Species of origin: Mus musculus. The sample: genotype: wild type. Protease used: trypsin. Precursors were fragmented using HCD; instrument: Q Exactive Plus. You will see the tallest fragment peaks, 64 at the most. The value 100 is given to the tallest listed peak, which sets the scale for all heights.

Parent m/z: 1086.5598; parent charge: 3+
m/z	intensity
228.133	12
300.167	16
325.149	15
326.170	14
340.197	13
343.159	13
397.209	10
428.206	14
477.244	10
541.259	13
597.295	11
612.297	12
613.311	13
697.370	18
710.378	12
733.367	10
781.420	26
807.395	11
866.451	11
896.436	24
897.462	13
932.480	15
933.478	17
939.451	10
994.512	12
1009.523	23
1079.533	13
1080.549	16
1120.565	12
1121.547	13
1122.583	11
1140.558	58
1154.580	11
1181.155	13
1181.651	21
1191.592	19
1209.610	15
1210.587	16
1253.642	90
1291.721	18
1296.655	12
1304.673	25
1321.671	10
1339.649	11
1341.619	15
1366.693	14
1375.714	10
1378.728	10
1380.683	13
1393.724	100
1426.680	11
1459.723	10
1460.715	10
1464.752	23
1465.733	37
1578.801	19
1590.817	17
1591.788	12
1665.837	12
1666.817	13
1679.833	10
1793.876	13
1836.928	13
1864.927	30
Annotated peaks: y3 +HLA = 340.197; y5 +EQ = 597.295; y6 +L = 710.378; y7 +A = 781.420; y8 +D = 896.436; y9 +L = 1009.523; y12 +SSL = 1296.655; y13 +P = 1393.724; y13 2+ = 697.370; y14 +A = 1464.752; y16 +SQ = 1679.833; b4 = 428.206; b11 = 1140.558; b12 +I = 1253.642; b14 +PD = 1465.733; b14 2+ = 733.367; b15 +L = 1578.801; b16 +S = 1665.837; b17 +Q = 1793.876; b17 2+ = 897.462; b18 +A = 1864.927; b28 2+ = 1459.723; y13-H2O = 1375.714; y19-NH3 2+ = 994.512; a18 = 1836.928; precursor-H2O 3+ = 1080.549; internal-QV = 228.133; internal-DIP = 326.170; internal-APSS = 343.159; internal-PDLSQ = 541.259; internal-PDLSQA = 612.297; internal-PSSLLD = 613.311
Peptide candidates: {"VAEQVGIDRGDIPDLSQAPSSLLDALEQHLA": 0.99}
Chemical formula: C140H229N39O50 | Theoretical neutral mass: 3256.6575 Da | Error: +0.0 ppm | Backbone bonds with an ion: 15 of 30 | Taxon: Mus musculus | Peptide ends: one end was not made by the enzyme